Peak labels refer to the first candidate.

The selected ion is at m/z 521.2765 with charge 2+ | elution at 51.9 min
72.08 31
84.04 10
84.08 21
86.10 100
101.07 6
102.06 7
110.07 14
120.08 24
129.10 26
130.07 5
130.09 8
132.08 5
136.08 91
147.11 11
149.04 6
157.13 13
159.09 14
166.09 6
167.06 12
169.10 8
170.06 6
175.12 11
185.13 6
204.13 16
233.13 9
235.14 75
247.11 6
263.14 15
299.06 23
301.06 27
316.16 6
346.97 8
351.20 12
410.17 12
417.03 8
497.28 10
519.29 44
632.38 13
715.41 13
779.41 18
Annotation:
- V immonium, 72.08
- K-NH3 immonium, 84.08
- L/I immonium, 86.10
- F immonium, 120.08
- y(1)-H2O, 129.10
- y(1)-NH3, 130.09
- Y immonium, 136.08
- y(1), 147.11
- int. PA, 169.10
- y(2), 204.13
- a(2), 235.14
- int. VM(+15.99), 247.11
- b(2), 263.14
- int. PAF, 316.16
- y(3), 351.20
- b(3), 410.17
- y(5), 519.29
- y(6), 632.38
- y(7)-CH4SO, 715.41
- y(7), 779.41
Likeliest peptide: YVM(+15.99)LPAFGK (almost certain)
Mods: oxidation on M3; Calculated mass: 1040.5365 Da; Precursor mass error: +1.9 ppm; Share of listed intensity explained: 73%; Backbone bonds with an ion: 6 of 8; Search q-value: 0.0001; Precursor neutral mass: 1040.538 Da; Residues the ladder does not order: Y1-V2, P5-A6

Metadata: organism=Moorella thermoacetica ATCC 39073. Experimental condition: strain: ATCC 39073; material: spores; treatment: sporulation at 55 °C; medium: meat liver agar; extract: total spore protein extract. Digestion protease: trypsin. MS2 spectra: HCD, acquired on Exactive Plus.